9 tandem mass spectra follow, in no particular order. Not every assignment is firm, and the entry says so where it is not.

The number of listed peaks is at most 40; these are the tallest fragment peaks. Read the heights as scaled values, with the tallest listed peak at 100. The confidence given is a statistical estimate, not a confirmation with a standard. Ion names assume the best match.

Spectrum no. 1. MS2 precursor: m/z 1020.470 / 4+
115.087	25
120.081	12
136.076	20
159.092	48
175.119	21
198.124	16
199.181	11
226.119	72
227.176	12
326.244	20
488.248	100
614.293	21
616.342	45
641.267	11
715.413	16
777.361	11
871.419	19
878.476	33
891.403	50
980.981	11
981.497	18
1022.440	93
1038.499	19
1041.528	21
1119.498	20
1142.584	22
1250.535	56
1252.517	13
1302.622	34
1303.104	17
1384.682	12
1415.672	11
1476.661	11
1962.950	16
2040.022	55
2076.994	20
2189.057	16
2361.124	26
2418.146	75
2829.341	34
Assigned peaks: y1 at 175.119, y4 at 488.248, y5 at 616.342, y6 at 715.413, y7 at 878.476, y8 at 1041.528, y9 at 1142.584, y16²⁺ at 980.981, y17²⁺ at 1038.499, y18 at 2189.057, y20 at 2361.124, y21 at 2418.146, y22²⁺ at 1302.622, y24 at 2829.341, b5 at 614.293, b6 at 777.361, b7 at 891.403, b8 at 1022.440, b9 at 1119.498, b10 at 1250.535, internal-PQ-CO at 198.124, internal-PQ at 226.119, internal-PQWGGD at 641.267, F immonium at 120.081, Y immonium at 136.076, W immonium at 159.092
Best match: SLEHFYNMPMPQWGGDLN[+0.9840]SLNFDEITYYVKPSER (fairly confident); alternatively SLEHFYNMPMPQWGGDLNSLN[+0.9840]FDEITYYVKPSER (doubtful)
Modified residues: deamidation on N18 | Elemental formula: C185H264N44O57S2 | Calculated monoisotopic mass: 4077.8553 Da | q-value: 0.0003 | Taxon: Bacillus subtilis | Residues the ladder does not order: S1-F5, P11-Q12, G15-D16, S19-I25, P31-E33

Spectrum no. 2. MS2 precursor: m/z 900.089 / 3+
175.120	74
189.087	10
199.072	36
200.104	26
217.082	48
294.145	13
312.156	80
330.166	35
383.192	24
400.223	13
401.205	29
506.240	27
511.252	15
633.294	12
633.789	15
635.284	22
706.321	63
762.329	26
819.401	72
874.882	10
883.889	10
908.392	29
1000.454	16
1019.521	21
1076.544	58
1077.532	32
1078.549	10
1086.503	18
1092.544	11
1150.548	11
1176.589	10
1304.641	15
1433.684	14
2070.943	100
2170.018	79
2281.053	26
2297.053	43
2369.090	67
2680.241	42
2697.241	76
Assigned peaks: y1 at 175.120, y4 at 506.240, y5 at 635.284, y6 at 706.321, y7 at 819.401, y9 at 1019.521, y10 at 1076.544, y12 at 1304.641, y13 at 1433.684, y17²⁺ at 908.392, y19²⁺ at 1000.454, y20 at 2070.943, y21 at 2170.018, y23 at 2369.090, b2 at 217.082, b3 at 330.166, b4 at 401.205, y22-NH3 at 2281.053, b2-H2O at 199.072, b3-H2O at 312.156, b4-H2O at 383.192, b5-H2O at 511.252, a2 at 189.087, internal-AQ at 200.104, internal-SIAQ at 400.223
Best match: ESIAQVAAISAADEEVGSLIAEAMER plus a calcium ion in place of two protons (+37.947 Da), site not determined (fairly confident)

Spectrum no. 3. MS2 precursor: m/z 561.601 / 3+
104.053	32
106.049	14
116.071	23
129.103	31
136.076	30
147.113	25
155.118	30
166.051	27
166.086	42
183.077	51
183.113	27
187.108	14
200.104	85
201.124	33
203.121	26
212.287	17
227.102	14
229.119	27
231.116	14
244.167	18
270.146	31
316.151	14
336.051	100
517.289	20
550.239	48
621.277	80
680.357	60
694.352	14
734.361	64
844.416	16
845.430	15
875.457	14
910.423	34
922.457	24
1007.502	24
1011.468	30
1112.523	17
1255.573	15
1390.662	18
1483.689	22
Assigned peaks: y1 at 147.113, y5 at 694.352, y7 at 910.423, y8 at 1011.468, y9 at 1112.523, y10²⁺ at 621.277, y12 at 1483.689, b2 at 200.104, y1-H2O at 129.103, b2-NH3 at 183.077
Best match: AQVE[+14.0157]ETTSEFDREK (tentative); alternatively AQVEE[+14.0157]TTSEFDREK (doubtful)
Taxon: Bacillus subtilis

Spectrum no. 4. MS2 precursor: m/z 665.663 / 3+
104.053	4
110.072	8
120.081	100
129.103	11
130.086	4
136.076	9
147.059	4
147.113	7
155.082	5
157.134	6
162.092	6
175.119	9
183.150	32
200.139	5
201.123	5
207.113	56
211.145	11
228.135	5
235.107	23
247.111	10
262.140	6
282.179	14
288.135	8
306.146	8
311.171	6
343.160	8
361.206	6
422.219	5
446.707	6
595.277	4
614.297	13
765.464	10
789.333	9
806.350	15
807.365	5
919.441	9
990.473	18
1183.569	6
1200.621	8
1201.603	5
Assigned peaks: y1 at 147.113, y2 at 262.140, y3 at 361.206, y7 at 806.350, y8 at 919.441, y9 at 990.473, y11 at 1200.621, b2 at 235.107, b3 at 306.146, y1-H2O at 129.103, y1-NH3 at 130.086, y7-NH3 at 789.333, y11-NH3 at 1183.569, b3-H2O at 288.135, a2 at 207.113, internal-PI-CO at 183.150, internal-LN-CO at 200.139, internal-PI at 211.145, internal-LN at 228.135, internal-PIA at 282.179, internal-AGVD at 343.160, F immonium at 120.081
Best match: SFAGVDAFPIALNTN[+0.9840]DVDK (leaning); alternatively SFAGVDAFPIALN[+0.9840]TNDVDK (doubtful)
Taxon: Bacillus subtilis

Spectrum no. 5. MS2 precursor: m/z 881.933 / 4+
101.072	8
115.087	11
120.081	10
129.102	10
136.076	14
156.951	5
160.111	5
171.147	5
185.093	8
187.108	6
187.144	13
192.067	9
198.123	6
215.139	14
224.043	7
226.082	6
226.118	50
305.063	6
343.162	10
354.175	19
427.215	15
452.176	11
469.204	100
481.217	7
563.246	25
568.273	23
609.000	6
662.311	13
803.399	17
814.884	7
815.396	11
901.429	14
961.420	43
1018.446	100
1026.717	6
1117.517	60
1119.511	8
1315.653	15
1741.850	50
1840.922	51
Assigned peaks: y5 at 563.246, y6 at 662.311, y9 at 961.420, y9²⁺ at 481.217, y10 at 1018.446, y11 at 1117.517, b12 at 1315.653, b15²⁺ at 814.884, b16 at 1741.850, b17 at 1840.922, b22³⁺ at 803.399, y1-H2O at 129.102, y2-NH3 at 187.108, internal-PS at 185.093, internal-PQ-CO at 198.123, internal-PQ at 226.118, internal-QDV at 343.162, internal-PQQ at 354.175, internal-PSEL at 427.215, internal-PQQD at 469.204, internal-PQQDV at 568.273, Q immonium at 101.072, F immonium at 120.081
Best match: AVVQIHHGGIEC[+71.0371]PSELVPQQDVVGPSDVFDN[-17.0265]GK (doubtful)

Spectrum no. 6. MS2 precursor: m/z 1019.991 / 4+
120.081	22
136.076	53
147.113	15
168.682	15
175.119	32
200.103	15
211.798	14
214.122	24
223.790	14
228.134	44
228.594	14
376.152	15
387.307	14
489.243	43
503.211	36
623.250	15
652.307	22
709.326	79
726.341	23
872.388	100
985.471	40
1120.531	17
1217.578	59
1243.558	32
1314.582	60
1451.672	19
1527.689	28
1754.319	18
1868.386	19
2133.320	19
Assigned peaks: no assignments
Best match: no confident match

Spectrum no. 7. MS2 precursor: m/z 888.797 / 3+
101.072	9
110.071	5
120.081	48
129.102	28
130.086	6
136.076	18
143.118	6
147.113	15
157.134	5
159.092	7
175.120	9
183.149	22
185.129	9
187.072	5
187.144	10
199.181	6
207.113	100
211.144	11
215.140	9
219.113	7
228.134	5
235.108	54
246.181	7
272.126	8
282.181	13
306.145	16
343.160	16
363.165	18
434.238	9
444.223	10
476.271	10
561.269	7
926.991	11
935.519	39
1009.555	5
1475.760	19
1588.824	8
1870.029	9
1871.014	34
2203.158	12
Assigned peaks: y1 at 147.113, y2 at 246.181, y4 at 476.271, y13 at 1475.760, y14 at 1588.824, y17 at 1870.029, y17²⁺ at 935.519, y20 at 2203.158, b2 at 235.108, b3 at 306.145, b4 at 363.165, y1-H2O at 129.102, y1-NH3 at 130.086, y17-NH3²⁺ at 926.991, b5-H2O at 444.223, a2 at 207.113, internal-IA-CO at 157.134, internal-PI-CO at 183.149, internal-IA at 185.129, internal-DA at 187.072, internal-PI at 211.144, internal-FA at 219.113, internal-AGV at 228.134, internal-GVD at 272.126, internal-PIA at 282.181, internal-AGVD at 343.160, F immonium at 120.081
Best match: SFAGVDAFPIALN[+0.9840]TNDVDKIVETVK (tentative); alternatively SFAGVDAFPIALNTN[+0.9840]DVDKIVETVK (doubtful)
Taxon: Bacillus subtilis

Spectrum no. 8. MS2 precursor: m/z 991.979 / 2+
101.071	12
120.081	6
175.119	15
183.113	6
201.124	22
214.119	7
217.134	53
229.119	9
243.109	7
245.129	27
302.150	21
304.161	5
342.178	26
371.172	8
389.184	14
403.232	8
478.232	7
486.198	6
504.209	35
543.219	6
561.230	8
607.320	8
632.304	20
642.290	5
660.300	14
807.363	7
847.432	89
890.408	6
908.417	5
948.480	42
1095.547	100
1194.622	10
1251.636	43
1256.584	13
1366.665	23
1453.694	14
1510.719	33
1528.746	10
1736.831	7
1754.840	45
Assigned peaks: y1 at 175.119, y2 at 304.161, y3 at 403.232, y5 at 607.320, y7 at 847.432, y8 at 948.480, y9 at 1095.547, y10 at 1194.622, y11 at 1251.636, y12 at 1366.665, y13 at 1453.694, y14 at 1510.719, y16 at 1754.840, b2 at 229.119, y16-H2O at 1736.831, a2 at 201.124, internal-PF-CO at 217.134, internal-PF at 245.129, internal-PFG at 302.150, internal-PFGS at 389.184, internal-PFGSD at 504.209, internal-PFGSDG at 561.230, F immonium at 120.081
Best match: EVPFGSDGVFTPE[+14.0157]GFVER (fairly confident)
Modified residues: methylation on E13 | Elemental formula: C91H131N21O29 | Calculated monoisotopic mass: 1981.9422 Da | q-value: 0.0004 | Taxon: Bacillus subtilis | Residues the ladder does not order: E1-V2, P3-F4, P12-E13, G14-F15

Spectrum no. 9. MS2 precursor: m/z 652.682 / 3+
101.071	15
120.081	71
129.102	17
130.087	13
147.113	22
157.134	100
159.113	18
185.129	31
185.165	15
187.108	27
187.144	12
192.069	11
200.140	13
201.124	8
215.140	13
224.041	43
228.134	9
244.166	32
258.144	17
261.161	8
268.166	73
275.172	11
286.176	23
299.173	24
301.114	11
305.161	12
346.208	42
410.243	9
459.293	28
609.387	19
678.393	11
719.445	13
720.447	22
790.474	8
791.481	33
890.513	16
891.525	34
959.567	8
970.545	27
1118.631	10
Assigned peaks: y1 at 147.113, y2 at 275.172, y1-H2O at 129.102, y1-NH3 at 130.087, y2-NH3 at 258.144, y9-NH3 at 970.545, Q immonium at 101.071
Best match: NDDIRNQLANKVNSVQK (doubtful); alternatively AIGDQLTC[+71.0371]IFVDHGLLR[+14.0157] (doubtful)

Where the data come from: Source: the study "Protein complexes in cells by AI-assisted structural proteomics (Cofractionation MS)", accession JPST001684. Sample: Bacillus subtilis subsp. subtilis str. 168. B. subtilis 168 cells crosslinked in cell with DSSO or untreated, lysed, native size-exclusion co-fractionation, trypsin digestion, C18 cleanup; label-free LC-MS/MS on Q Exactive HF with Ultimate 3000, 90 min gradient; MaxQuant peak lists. The sample was digested using trypsin.